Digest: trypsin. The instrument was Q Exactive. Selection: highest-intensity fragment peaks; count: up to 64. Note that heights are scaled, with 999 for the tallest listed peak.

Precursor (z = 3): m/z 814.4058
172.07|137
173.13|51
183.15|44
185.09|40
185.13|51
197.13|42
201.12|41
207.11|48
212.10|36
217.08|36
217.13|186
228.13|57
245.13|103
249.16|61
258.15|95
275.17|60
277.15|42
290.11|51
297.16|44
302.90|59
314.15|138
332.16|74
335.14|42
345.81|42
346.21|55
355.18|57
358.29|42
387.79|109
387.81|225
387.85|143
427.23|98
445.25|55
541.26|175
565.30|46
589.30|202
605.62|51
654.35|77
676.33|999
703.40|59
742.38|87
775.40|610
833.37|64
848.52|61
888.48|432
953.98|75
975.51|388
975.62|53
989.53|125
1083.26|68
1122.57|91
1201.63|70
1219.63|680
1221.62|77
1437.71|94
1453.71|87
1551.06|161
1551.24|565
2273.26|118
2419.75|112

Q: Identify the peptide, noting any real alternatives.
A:
1. GNYPSELNISFPFSLVSENAQK (0.99)

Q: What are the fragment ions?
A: 275.17: y2, 346.21: y3, 589.30: y5, 676.33: y6, 775.40: y7, 888.48: y8, 975.51: y9, 1122.57: y10, 1219.63: y11, 1453.71: y13, 172.07: b2, 335.14: b3, 258.15: y2-NH3, 1201.63: y11-H2O, 173.13: IS-CO internal, 185.09: PS internal, 201.12: IS internal, 217.08: SE internal, 217.13: FP-CO internal, 228.13: LN internal, 245.13: FP internal, 314.15: SFP-H2O internal, 332.16: SFP internal, 445.25: ISFP internal, 541.26: PSELN internal

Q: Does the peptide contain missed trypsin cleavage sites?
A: Count: 0.

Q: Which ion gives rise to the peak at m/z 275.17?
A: You are looking at y2 at m/z 275.17, which corresponds to the last 2 residues (QK), charge 1+.

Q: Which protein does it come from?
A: DUF4954 family protein (FUT82_06835, A0AAE6ITQ0, Treponema phagedenis), residues 409 to 430; number of other genes with the same peptide: 1.

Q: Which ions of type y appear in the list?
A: y2, y3, y5, y6, y7, y8, y9, y10, y11 and y13.